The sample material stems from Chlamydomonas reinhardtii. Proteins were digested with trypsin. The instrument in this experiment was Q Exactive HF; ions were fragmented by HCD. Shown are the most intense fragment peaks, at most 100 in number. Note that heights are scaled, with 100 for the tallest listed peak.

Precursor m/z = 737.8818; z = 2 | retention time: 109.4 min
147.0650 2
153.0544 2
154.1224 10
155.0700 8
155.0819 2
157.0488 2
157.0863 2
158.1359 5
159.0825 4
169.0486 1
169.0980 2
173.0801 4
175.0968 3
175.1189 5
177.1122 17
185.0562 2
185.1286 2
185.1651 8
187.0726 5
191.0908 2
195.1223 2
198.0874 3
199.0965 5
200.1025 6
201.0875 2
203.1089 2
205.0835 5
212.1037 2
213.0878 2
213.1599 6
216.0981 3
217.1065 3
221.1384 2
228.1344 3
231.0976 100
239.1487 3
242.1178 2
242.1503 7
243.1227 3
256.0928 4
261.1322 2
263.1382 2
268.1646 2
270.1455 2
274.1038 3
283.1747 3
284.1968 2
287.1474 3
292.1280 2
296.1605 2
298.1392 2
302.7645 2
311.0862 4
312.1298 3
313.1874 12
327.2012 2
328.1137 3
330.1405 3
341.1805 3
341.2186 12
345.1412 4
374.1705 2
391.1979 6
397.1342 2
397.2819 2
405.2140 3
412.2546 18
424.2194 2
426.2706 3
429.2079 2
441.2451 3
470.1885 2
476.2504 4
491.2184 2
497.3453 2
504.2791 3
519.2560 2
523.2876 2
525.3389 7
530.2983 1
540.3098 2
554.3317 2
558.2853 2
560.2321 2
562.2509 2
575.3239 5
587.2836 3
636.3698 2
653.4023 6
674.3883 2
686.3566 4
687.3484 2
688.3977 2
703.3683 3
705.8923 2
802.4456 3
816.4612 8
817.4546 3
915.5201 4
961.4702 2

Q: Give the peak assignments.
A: 231.10 (y2 +PD); 345.14 (y3 +N); 560.23 (y5 +QS); 213.16 (b2 +VL); 341.22 (b3 +Q); 412.25 (b4 +A); 525.34 (b5 +I); 653.40 (b6 +Q); 816.46 (b7 +Y); 213.09 (y2-18); 328.11 (y3-17); 636.37 (b6-17); 185.17 (a2); 497.35 (a5); 185.13 (int(AI)); 198.09 (int(QS-18)); 200.10 (int(QA)); 212.10 (int(NP)); 216.10 (int(QS)); 228.13 (int(VQ)); 242.15 (int(LQ)); 263.14 (int(YV)); 292.13 (int(QY)); 312.13 (int(QSN-18)); 313.19 (int(LQA)); 330.14 (int(QSN)); 391.20 (int(QYV)); 405.21 (int(IQY)); 426.27 (int(LQAI)); 429.21 (int(VQSN)); 441.25 (int(QAIQ)); 476.25 (int(AIQY)); 504.28 (int(IQYV)); 519.26 (int(QYVQ))

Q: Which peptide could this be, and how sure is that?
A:
- VLQAIQYVQSNPD, probability 99%

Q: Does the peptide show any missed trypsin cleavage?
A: No, none.

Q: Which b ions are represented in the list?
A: b2, b3, b4, b5, b6 and b7.

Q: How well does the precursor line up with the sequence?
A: Calculation gives m/z 737.8805, hence an error of +1.8 ppm.

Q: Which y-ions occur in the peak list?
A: y2, y3 and y5.